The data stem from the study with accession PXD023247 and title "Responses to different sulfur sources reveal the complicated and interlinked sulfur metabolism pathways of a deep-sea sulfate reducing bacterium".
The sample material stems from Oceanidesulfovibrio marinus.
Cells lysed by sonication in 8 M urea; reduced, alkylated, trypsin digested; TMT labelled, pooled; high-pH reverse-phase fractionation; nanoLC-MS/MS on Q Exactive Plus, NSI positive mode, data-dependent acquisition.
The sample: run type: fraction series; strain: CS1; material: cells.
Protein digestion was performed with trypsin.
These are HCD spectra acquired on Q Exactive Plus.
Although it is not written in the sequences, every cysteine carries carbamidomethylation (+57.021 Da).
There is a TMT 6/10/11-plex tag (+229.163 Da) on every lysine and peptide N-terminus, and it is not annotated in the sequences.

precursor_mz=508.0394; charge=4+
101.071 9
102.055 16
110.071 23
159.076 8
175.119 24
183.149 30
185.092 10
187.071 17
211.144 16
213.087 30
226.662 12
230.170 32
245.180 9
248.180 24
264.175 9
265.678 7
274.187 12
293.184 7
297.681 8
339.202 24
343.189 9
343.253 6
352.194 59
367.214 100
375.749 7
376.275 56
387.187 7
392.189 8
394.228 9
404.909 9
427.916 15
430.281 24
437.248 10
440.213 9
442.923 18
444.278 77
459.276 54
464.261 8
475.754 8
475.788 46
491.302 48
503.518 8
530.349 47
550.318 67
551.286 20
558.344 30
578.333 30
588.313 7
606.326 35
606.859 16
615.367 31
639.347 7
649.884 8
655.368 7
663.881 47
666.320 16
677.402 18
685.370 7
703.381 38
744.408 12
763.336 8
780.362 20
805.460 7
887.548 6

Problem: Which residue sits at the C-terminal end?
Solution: K, that is, lysine.

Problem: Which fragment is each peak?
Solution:
m/z 376.275: y1
m/z 491.302: y2
m/z 606.326: y3
m/z 703.381: y4
m/z 352.194: y4^2
m/z 375.749: b2^2
m/z 887.548: b3
m/z 444.278: b3^2
m/z 550.318: b5^2
m/z 367.214: b5^3
m/z 606.859: b6^2
m/z 404.909: b6^3
m/z 663.881: b7^2
m/z 442.923: b7^3
m/z 588.313: y3-18
m/z 685.370: y4-18
m/z 343.189: y4-18^2
m/z 655.368: b7-17^2
m/z 185.092: internal PD-28
m/z 213.087: internal PD
m/z 440.213: internal PDLN
m/z 110.071: immonium H
m/z 230.170: tag ion

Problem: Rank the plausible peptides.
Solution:
  KYHPDLNPDDK (99%)

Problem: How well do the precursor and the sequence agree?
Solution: Theoretical m/z = 508.0385, thus error = +1.8 ppm.

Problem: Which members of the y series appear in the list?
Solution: y1, y2, y3 and y4.

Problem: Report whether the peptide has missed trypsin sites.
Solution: Missed after K1; count 1.